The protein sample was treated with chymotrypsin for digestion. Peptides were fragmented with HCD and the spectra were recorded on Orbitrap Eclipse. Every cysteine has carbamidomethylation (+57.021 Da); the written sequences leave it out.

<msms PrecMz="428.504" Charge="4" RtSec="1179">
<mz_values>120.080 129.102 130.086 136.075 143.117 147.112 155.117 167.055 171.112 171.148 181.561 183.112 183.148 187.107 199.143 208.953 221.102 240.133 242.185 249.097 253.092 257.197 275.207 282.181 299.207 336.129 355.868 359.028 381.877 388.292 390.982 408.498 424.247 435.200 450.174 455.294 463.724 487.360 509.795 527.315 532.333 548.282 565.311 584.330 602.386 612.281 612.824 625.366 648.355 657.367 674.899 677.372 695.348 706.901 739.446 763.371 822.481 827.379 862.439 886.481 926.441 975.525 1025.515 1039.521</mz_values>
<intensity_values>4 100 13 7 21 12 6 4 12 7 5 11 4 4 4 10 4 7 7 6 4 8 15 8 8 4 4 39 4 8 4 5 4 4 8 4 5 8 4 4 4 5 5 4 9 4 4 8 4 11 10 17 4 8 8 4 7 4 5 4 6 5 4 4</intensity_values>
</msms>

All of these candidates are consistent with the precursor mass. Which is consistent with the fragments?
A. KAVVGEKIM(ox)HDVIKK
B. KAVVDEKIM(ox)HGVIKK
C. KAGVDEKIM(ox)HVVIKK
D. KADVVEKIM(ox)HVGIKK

A fits best.

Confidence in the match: almost certain
Annotated peaks: y1-H2O at 129.102 | y1-NH3 at 130.086 | y1 at 147.112 | b2-NH3 at 183.112 | y2-H2O at 257.197 | y2 at 275.207 | b3-NH3 at 282.181 | b3 at 299.207 | y3 at 388.292 | parent-NH3++++ at 424.247 | b5 at 455.294 | y4 at 487.360 | y5 at 602.386 | b11++ at 612.824 | y11-CH4SO++ at 625.366 | y11-H2O++ at 648.355 | y11++ at 657.367 | y12-CH4SO++ at 674.899 | y12++ at 706.901 | y6 at 739.446 | y7-CH4SO at 822.481 | y7 at 886.481